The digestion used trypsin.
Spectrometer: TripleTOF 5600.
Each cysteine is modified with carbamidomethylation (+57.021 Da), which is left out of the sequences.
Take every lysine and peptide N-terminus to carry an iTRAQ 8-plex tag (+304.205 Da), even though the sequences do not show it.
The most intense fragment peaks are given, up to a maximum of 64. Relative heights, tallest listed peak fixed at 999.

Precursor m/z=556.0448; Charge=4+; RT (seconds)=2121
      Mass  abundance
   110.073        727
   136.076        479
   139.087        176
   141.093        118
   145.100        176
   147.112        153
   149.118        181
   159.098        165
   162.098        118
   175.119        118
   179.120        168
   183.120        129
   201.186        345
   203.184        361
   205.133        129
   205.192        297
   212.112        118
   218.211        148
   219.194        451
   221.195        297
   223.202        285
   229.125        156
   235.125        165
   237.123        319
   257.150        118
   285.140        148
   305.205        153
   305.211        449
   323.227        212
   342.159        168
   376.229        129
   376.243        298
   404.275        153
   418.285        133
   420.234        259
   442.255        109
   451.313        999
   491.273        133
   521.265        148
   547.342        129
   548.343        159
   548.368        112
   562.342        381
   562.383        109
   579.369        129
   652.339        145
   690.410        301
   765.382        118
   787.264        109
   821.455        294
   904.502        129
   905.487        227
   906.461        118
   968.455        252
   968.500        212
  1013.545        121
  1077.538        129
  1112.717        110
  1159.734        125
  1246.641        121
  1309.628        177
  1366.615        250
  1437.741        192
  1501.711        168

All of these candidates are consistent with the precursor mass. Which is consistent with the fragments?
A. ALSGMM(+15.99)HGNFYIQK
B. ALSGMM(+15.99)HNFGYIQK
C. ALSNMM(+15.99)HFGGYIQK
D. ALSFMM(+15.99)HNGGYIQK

The answer is C, ALSNMM(+15.99)HFGGYIQK. The b and y ions that match come to 3 for A, 4 for B, 7 for C and 4 for D.

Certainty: good, 90%
Runners-up: ALSNM(+15.99)MHFGGYIQK [speculative, 10%]
Assigned peaks (first sequence): Imm-H (110.07); Imm-Y (136.08); cleaved tag (305.21); b1 (376.24); y1 (451.31); a3 (548.37); y2-NH3 (562.34); y2 (579.37); b4 (690.41); b5 (821.46); b6 (968.50); b9 (1309.63)